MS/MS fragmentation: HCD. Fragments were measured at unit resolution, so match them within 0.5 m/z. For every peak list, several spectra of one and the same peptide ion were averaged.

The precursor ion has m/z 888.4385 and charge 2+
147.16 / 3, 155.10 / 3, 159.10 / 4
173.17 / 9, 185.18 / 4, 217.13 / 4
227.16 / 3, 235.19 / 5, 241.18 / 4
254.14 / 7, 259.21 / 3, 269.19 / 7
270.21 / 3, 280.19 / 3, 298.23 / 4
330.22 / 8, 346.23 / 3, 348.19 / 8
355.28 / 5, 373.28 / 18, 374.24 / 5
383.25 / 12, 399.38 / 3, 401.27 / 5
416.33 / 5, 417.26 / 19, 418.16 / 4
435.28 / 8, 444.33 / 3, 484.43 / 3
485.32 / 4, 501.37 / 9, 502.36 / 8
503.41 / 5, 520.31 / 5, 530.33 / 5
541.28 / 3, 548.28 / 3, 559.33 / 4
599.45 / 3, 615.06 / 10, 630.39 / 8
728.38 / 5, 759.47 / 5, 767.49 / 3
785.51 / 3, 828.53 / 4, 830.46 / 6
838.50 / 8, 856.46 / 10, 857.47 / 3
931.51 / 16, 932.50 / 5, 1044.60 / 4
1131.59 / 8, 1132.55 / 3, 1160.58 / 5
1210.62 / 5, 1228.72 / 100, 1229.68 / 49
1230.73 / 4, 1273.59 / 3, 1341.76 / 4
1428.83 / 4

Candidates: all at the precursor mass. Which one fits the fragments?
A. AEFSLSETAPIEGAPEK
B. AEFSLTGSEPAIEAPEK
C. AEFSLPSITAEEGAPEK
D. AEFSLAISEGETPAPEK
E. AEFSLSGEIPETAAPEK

AEFSLPSITAEEGAPEK, choice C. Matched b and y ion counts: 12 for A, 10 for B, 17 for C, 13 for D and 11 for E.

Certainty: high
Interpreted peaks: 147.16 = y1; 173.17 = a2; 259.21 = y2-NH3; 330.22 = b3-H2O; 348.19 = b3; 355.28 = y3-H2O; 373.28 = y3; 374.24 = y3 M+1; 417.26 = b4-H2O; 418.16 = b4-H2O M+1; 435.28 = b4; 444.33 = y4; 501.37 = y5; 520.31 = a5; 530.33 = b5-H2O; 548.28 = b5; 615.06 = y12++; 630.39 = y6; 759.47 = y7; 830.46 = y8; 931.51 = y9; 932.50 = y9 M+1; 1044.60 = y10; 1131.59 = y11; 1132.55 = y11 M+1; 1210.62 = y12-H2O; 1228.72 = y12; 1229.68 = y12 M+1; 1341.76 = y13; 1428.83 = y14